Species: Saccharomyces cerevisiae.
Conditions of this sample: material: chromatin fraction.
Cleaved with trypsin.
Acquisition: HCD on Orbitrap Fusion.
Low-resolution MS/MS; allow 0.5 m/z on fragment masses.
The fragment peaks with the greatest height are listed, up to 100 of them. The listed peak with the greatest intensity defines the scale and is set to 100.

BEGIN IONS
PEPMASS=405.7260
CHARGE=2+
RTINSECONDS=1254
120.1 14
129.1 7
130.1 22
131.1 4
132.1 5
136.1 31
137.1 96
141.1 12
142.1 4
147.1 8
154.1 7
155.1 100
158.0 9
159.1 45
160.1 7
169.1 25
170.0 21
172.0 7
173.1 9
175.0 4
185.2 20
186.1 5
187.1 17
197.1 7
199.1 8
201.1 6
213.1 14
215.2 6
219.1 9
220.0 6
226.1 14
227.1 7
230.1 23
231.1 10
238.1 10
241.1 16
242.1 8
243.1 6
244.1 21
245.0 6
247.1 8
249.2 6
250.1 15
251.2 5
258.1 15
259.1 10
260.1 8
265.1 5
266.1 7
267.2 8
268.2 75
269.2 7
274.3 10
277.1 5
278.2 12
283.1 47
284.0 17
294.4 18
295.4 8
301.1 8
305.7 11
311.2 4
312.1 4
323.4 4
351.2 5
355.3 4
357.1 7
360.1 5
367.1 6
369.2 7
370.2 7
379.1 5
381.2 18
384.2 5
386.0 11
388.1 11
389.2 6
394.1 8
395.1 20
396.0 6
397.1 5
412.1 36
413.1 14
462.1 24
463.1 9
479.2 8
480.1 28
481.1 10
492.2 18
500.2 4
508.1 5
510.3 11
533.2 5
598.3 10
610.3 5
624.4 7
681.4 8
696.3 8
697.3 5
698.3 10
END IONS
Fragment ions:
155.1 → y1
268.2 → y2
381.2 → y3
510.3 → y4
624.4 → y5
681.4 → y6
187.1 → b2
301.1 → b3
137.1 → y1-H2O
250.1 → y2-H2O
169.1 → b2-H2O
283.1 → b3-H2O
412.1 → b4-H2O
159.1 → a2
413.1 → b4-H2O M+1
Best hit: EGNEILK[Label:13C(6)15N(2)]
Confidence: 0.99
Error: +0.0 ppm; Share of listed intensity explained: 39%; Backbone bonds with an ion: 6 of 6; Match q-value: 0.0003; Residues the ladder does not order: none